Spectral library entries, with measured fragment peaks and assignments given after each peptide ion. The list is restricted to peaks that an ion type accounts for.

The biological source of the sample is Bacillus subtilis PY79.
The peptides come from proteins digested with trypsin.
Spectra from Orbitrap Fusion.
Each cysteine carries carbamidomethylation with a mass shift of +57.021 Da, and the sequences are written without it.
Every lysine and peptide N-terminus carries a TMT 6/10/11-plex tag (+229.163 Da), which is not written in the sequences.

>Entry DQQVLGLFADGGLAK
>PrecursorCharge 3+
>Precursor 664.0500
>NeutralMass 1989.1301
120.081: 36% immonium F
230.078: 4% int DGG
230.171: 57% tag ion
345.198: 4% b1+
376.277: 54% y1+
447.314: 51% y2+
473.257: 7% b2+
560.399: 11% y3+
573.322: 5% a3+
601.317: 45% b3+
617.421: 21% y4+
672.391: 8% a4+
674.442: 18% y5+
700.385: 51% b4+
772.447: 5% y6-NH3+
789.470: 26% y6+
813.470: 28% b5+
842.497: 5% y7-H2O+
860.507: 17% y7+
870.491: 100% b6+
955.581: 10% a7+
983.575: 36% b7+
1007.574: 5% y8+
1130.642: 6% b8+
Estimated confidence: 0.99

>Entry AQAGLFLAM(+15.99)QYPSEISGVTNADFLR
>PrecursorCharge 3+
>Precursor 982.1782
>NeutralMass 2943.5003
101.071: 4% immonium Q
120.081: 17% immonium F
136.076: 7% immonium Y
167.082: 4% int PS-H2O
175.120: 11% y1+
185.093: 4% int PS
219.081: 3% int AM(+15.99)
230.171: 19% tag ion
276.102: 9% int M(+15.99)Q
296.125: 8% int PSE-H2O
301.208: 5% b1+
314.136: 9% int PSE
347.140: 4% int AM(+15.99)Q
427.220: 2% int PSEI
429.267: 9% b2+
435.273: 23% y3+
500.305: 9% b3+
550.300: 3% y4+
557.327: 26% b4+
621.338: 4% y5+
642.416: 15% a5+
670.411: 75% b5+
735.379: 3% y6+
789.487: 10% a6+
817.480: 100% b6+
836.429: 11% y7+
902.563: 8% a7+
930.564: 45% b7+
935.496: 2% y8+
992.519: 11% y9+
1001.600: 38% b8+
1079.551: 28% y10+
1084.636: 5% b9-CH4SO+
1192.633: 8% y11+
1276.692: 4% b10+
1321.679: 4% y12+
1408.711: 3% y13+
1488.744: 5% y14-NH3+
1505.761: 28% y14+
Estimated confidence: 0.99